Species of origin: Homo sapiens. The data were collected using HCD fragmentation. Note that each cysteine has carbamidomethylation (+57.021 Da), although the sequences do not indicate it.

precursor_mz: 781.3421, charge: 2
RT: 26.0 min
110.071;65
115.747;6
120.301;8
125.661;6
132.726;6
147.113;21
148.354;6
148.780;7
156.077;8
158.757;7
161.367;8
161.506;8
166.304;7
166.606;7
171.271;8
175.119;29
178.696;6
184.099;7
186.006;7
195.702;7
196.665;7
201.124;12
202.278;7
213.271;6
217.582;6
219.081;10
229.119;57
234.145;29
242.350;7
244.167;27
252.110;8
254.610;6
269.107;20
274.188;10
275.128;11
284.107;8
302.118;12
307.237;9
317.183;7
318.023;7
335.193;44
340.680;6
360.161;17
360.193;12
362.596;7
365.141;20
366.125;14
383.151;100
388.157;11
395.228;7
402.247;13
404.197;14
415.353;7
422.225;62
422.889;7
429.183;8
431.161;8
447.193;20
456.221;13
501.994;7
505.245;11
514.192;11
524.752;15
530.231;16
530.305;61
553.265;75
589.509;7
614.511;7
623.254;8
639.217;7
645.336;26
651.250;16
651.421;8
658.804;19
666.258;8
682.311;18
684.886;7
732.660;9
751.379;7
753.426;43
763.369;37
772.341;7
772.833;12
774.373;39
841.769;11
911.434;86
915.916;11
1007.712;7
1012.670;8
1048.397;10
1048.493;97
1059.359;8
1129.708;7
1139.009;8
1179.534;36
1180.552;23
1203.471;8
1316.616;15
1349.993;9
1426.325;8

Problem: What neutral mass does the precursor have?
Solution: Multiplying (m/z − 1.00728) by 2 gives a neutral mass of 1560.670 Da.

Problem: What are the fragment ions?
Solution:
175.12  y1
274.19  y2
402.25  y3
530.31  y4
645.34  y5
774.37  y6
911.43  y7
456.22  y7^2+
1048.49  y8
524.75  y8^2+
1179.53  y9
658.80  y10^2+
383.15  b3
514.19  b4
651.25  b5
365.14  b3-H2O
366.13  b3-NH3
623.25  a5
772.34  prec-H2O^2+
772.83  prec-NH3^2+
252.11  internal NH
269.11  internal HM
275.13  internal HH
110.07  imm(H)

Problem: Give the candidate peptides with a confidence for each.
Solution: MNHMHHEDQQVR
Confidence in the match: confident, 99%

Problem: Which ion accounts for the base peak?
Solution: The peak at m/z 383.151 is assigned to b3, which represents the first 3 residues (MNH), charge 1+.

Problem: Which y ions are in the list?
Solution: y1, y2, y3, y4, y5, y6, y7, y8, y9 and y10.

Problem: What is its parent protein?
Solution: V-type proton ATPase subunit H (ATP6V1H, Q9UI12), residues 438 to 449.